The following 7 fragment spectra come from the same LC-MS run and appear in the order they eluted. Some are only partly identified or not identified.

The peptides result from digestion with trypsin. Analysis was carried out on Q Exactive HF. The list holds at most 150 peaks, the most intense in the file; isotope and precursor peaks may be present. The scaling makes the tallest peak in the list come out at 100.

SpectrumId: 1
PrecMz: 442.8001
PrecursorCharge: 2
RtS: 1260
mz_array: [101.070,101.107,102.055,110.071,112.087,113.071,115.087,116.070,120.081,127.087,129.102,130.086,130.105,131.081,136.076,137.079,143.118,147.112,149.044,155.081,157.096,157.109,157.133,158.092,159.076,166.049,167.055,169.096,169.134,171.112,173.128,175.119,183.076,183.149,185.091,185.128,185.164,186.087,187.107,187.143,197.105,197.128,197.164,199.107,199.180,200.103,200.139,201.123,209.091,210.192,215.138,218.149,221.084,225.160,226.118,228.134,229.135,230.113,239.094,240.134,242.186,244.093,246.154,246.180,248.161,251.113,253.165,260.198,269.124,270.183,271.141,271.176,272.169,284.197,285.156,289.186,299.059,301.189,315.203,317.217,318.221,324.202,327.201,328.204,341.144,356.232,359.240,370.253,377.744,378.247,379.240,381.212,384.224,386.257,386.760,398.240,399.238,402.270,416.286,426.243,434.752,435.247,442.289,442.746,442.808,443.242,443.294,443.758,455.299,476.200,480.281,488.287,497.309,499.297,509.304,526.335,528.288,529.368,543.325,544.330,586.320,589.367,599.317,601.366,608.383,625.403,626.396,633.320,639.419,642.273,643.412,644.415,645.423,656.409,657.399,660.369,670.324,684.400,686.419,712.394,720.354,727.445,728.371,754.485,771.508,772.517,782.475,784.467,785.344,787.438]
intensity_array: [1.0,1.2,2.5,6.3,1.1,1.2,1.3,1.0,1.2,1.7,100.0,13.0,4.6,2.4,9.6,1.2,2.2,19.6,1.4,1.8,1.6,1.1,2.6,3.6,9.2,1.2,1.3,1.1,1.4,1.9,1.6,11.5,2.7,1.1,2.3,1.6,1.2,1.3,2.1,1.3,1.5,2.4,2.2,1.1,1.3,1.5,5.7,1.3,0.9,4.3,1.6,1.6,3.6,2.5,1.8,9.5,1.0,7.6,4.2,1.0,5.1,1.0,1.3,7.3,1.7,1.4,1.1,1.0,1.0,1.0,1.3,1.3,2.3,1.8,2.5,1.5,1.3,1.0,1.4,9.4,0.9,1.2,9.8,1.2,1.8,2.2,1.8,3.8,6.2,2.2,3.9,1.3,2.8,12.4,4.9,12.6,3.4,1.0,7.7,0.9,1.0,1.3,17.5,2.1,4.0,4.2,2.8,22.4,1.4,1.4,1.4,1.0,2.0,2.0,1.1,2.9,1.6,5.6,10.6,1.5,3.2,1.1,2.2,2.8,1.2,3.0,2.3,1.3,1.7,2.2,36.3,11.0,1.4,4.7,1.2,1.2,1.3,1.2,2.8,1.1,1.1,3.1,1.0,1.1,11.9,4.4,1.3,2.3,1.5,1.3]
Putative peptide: IKNIVAVK
Chance of being right: 90%
Formula: C41H77N11O10; Error: +0.2 ppm; Observed mass: 883.586 Da
Ion assignments: 101.107 = imm. K, 129.102 = y1-H2O, 130.086 = y1-NH3, 130.105 = y1-H2O+i, 147.112 = y1, 225.160 = b2-NH3, 242.186 = b2, 246.180 = y2, 284.197 = internal-IVA, 317.217 = y3, 318.221 = y3+i, 327.201 = internal-NIV, 328.204 = internal-NIV+i, 356.232 = b3, 377.744 = y7-NH3²⁺, 378.247 = y7-NH3²⁺+i, 386.257 = y7²⁺, 386.760 = y7²⁺+i, 398.240 = internal-NIVA, 416.286 = y4, 455.299 = internal-KNIV, 529.368 = y5, 639.419 = b6, 643.412 = y6, 644.415 = y6+i, 645.423 = y6+2i, 754.485 = y7-NH3, 771.508 = y7, 772.517 = y7+i

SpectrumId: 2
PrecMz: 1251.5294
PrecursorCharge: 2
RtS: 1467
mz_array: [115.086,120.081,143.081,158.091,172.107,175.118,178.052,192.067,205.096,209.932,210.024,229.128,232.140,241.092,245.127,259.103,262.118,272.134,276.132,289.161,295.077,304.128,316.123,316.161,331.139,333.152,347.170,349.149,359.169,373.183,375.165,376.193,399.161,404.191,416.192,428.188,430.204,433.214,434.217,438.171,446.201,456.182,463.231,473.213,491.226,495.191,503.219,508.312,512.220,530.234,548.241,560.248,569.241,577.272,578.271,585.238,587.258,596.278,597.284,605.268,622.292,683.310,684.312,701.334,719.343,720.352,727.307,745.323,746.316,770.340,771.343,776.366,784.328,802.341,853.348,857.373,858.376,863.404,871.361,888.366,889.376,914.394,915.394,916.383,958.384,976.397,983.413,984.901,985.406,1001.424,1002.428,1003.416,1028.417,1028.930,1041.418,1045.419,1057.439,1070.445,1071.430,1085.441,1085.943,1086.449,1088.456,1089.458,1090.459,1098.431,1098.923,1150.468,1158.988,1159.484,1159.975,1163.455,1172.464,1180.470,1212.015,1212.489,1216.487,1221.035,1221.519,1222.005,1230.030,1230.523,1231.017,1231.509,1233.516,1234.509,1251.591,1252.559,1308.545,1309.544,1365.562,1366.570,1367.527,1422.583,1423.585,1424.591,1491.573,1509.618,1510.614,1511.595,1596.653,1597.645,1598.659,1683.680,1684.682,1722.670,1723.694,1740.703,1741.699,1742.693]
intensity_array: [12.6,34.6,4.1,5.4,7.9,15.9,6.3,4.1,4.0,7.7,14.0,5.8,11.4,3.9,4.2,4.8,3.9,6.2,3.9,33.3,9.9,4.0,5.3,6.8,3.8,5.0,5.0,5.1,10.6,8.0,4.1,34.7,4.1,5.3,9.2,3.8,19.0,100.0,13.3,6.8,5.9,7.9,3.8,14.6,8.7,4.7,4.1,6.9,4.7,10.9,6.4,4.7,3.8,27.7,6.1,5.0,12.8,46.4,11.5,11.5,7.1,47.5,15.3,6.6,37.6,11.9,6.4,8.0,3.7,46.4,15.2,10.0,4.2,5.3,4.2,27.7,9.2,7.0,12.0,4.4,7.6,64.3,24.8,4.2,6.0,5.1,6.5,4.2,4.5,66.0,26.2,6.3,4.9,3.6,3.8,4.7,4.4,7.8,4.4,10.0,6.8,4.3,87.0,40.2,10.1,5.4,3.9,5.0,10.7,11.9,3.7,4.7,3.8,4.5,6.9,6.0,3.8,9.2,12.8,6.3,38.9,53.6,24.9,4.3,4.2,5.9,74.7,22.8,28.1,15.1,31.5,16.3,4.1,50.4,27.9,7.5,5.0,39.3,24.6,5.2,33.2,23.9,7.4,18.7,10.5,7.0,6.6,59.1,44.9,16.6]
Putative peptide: unidentified
Observed mass: 2501.044 Da

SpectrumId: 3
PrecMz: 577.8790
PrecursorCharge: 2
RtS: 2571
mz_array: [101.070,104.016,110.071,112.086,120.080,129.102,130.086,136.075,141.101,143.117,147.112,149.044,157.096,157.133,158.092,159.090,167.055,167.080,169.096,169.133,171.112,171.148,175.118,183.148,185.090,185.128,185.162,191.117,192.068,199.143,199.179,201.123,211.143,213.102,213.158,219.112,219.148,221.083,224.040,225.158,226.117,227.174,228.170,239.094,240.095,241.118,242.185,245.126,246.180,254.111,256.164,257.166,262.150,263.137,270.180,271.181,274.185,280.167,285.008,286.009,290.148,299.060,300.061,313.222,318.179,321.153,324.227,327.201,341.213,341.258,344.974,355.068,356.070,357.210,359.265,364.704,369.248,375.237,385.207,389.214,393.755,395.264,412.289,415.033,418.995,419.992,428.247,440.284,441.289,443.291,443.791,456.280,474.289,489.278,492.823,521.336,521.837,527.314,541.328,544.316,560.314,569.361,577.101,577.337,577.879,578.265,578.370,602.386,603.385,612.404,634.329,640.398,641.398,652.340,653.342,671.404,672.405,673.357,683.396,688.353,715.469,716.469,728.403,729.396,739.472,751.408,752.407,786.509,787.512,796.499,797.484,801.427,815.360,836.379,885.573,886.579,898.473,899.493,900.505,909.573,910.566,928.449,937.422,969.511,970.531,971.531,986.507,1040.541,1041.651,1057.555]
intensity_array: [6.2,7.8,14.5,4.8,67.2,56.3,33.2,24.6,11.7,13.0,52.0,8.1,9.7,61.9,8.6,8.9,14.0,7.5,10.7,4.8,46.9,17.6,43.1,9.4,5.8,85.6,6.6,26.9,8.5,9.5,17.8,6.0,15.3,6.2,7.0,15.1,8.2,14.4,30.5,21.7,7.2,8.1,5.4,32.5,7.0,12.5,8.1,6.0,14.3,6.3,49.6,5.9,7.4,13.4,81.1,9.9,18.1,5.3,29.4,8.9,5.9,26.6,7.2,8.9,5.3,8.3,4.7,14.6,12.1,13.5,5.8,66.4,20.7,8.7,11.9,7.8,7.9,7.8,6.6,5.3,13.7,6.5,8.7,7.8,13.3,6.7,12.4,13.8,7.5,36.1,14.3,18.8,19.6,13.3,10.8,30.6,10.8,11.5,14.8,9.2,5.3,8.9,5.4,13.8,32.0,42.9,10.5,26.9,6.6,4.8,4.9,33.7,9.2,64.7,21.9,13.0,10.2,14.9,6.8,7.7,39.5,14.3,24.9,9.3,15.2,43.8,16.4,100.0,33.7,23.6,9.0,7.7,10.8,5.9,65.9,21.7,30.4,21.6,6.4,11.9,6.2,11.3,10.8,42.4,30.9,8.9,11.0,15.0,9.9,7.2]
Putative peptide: unidentified
Observed mass: 1153.743 Da

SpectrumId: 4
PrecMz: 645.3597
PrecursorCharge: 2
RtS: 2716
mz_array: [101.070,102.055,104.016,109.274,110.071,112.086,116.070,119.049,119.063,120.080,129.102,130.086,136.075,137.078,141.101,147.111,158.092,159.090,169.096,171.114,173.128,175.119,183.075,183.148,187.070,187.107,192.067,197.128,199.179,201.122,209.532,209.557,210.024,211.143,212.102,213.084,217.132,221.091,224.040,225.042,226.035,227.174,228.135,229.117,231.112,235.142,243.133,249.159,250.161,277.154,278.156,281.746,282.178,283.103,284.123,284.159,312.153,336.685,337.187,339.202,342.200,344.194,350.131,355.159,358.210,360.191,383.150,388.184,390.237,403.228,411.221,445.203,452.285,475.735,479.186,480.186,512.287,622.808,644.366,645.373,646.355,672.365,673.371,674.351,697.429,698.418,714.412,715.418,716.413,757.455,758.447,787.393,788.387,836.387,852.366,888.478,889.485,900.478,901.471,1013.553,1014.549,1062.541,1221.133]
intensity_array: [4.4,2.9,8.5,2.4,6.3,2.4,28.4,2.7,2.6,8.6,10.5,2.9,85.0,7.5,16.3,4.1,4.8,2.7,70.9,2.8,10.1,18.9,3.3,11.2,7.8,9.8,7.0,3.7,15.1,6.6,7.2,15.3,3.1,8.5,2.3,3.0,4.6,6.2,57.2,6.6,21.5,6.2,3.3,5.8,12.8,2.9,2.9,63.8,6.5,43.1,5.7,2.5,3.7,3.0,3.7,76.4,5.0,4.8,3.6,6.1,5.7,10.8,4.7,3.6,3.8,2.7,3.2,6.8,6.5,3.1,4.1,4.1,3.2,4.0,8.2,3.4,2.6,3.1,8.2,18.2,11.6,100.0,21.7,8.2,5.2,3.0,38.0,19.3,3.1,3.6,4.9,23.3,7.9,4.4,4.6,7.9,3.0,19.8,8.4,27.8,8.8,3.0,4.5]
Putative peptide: YILIDPALSER
Chance of being right: 65%
Observed mass: 1288.705 Da
Ion assignments: 102.055 = imm. E, 112.086 = imm. R-NH3, 136.075 = imm. Y, 137.078 = imm. Y+i, 158.092 = y1-NH3, 175.119 = y1, 249.159 = a2, 250.161 = a2+i, 277.154 = b2, 278.156 = b2+i, 282.178 = internal-PAL, 284.123 = internal-DPA, 336.685 = y6²⁺, 337.187 = y6²⁺+i, 342.200 = internal-LID, 390.237 = b3, 672.365 = y6, 673.371 = y6+i, 787.393 = y7, 900.478 = y8, 1013.553 = y9, 1014.549 = y9+i

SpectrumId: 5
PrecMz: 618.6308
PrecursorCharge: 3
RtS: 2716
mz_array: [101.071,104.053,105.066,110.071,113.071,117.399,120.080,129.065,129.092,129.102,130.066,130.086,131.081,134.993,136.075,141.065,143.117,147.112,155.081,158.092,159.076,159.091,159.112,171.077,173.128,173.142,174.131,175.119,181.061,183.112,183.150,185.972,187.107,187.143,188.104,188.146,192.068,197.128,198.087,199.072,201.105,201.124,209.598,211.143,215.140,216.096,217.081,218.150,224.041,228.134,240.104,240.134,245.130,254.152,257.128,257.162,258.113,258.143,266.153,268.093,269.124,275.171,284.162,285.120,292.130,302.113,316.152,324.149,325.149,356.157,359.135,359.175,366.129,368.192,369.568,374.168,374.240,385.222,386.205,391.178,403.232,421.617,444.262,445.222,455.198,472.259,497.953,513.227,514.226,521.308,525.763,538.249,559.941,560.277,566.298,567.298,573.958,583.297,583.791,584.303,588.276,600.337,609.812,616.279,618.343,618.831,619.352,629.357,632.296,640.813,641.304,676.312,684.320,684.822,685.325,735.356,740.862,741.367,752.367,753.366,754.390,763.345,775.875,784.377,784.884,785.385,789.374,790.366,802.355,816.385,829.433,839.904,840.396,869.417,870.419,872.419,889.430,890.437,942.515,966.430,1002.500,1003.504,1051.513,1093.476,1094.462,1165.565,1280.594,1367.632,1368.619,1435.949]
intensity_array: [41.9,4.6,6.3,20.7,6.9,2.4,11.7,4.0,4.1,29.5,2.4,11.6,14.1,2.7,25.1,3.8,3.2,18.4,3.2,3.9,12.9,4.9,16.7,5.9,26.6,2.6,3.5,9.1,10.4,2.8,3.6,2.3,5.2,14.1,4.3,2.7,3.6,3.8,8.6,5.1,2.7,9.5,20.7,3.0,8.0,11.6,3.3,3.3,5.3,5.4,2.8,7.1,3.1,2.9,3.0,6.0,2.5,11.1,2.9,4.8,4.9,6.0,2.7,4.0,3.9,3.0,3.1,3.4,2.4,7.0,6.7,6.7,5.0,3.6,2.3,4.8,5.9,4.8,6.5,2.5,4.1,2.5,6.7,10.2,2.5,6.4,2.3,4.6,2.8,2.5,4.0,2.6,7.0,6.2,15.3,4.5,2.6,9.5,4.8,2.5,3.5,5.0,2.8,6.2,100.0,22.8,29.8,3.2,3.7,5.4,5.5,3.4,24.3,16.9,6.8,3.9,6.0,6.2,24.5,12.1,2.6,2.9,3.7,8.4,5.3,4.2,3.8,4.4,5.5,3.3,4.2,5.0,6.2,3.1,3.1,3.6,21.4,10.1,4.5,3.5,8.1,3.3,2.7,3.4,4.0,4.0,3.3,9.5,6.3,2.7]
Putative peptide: no reliable match
Observed mass: 1852.871 Da

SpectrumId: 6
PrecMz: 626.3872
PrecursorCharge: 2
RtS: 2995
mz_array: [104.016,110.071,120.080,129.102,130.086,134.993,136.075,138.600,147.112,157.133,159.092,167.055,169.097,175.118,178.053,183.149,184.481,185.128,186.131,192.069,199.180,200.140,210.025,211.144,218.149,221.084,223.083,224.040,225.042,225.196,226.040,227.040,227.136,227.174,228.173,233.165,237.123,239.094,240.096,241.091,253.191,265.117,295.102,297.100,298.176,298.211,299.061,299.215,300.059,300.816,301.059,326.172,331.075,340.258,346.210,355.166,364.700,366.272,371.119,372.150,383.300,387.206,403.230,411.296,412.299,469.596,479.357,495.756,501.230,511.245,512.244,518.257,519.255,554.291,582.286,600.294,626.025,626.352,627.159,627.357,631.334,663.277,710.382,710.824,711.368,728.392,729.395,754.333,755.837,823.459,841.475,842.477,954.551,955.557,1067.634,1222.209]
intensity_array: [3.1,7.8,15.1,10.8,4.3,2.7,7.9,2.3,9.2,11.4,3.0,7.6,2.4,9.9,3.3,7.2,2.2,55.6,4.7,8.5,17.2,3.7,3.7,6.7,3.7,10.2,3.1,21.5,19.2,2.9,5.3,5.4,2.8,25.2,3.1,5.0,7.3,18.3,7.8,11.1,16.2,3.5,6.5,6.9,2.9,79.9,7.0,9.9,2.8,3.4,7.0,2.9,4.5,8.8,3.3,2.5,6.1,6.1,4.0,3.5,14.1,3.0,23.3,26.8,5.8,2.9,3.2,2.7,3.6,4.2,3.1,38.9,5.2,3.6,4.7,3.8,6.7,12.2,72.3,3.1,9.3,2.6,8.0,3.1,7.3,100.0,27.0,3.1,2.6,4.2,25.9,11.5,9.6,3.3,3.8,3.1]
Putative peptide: no confident match
Observed mass: 1250.760 Da

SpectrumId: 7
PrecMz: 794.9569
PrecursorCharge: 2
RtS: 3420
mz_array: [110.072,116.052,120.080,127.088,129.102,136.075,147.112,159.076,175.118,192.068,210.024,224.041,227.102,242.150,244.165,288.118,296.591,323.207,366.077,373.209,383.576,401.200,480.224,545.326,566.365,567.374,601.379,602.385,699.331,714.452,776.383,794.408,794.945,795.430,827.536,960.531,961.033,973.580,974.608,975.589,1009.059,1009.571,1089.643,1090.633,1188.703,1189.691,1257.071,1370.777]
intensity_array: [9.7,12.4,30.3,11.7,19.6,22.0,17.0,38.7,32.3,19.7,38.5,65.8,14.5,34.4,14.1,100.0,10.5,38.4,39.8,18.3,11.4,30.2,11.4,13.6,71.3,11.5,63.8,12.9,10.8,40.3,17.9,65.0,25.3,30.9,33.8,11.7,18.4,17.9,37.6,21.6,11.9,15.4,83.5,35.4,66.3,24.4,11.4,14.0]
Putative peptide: TGEIVDFLLGQIKR
Chance of being right: 99%
Formula: C72H121N19O21; Error: +0.5 ppm; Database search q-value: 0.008; Observed mass: 1587.899 Da
Ion assignments: 120.080 = imm. F, 159.076 = b2, 175.118 = y1, 242.150 = internal-QI, 288.118 = b3, 373.209 = a4, 401.200 = b4, 545.326 = y9²⁺, 601.379 = y5, 602.385 = y5+i, 714.452 = y6, 827.536 = y7, 974.608 = y8, 1089.643 = y9, 1188.703 = y10